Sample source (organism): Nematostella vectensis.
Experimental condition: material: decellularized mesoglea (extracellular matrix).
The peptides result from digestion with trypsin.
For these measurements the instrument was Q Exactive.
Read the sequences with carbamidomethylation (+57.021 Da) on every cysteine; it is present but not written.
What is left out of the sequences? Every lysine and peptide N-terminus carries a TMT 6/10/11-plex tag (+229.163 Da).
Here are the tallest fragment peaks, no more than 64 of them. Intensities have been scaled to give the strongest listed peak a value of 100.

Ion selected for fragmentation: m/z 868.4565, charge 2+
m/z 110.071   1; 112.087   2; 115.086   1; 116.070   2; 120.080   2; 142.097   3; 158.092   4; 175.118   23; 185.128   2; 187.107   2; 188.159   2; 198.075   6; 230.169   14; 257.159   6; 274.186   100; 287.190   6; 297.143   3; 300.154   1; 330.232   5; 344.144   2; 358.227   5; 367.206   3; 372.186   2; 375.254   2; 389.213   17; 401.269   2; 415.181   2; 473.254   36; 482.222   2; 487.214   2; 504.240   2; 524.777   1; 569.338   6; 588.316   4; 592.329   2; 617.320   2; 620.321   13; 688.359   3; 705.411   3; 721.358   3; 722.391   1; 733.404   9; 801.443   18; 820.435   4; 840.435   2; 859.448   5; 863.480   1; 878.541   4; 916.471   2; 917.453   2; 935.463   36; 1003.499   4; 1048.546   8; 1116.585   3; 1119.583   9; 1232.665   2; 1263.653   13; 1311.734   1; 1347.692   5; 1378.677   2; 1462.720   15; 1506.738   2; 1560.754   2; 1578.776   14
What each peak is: 274.19 [y2]; 473.25 [b3]; 935.46 [b7]; 175.12 [y1]; 801.44 [y7]; 389.21 [y3]; 1462.72 [b12]; 230.17 [tag ion]; 620.32 [b4]; 1263.65 [y11]; 1119.58 [b9]; 733.40 [b5]; 1048.55 [b8]; 257.16 [y2-17]; 287.19 [b1]; 1347.69 [b11]; 859.45 [prec-18^2]; 358.23 [b2]; 330.23 [a2]; 1003.50 [y9]; 158.09 [y1-17]; 820.44 [b6]; 705.41 [a5]; 1116.59 [y10]; 688.36 [y6]; 1378.68 [y12]; 1232.67 [b10]; 185.13 [internal IA]; 592.33 [a4]; 120.08 [Imm-F]; 372.19 [y3-17]; 917.45 [b7-18]; 916.47 [y8]; 415.18 [internal ALDD]; 344.14 [internal LDD]; 112.09 [Imm-R-17]; 617.32 [y5]; 504.24 [y4]; 487.21 [y4-17]; 300.15 [internal DIA]
Proposed sequence: GADFLSDIALDDVR, probability 99%
Theoretical neutral mass: 1734.8991 Da | Share of listed intensity explained: 84% | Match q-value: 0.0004 | Protein's organism: Nematostella vectensis | Stretches of unproven order: none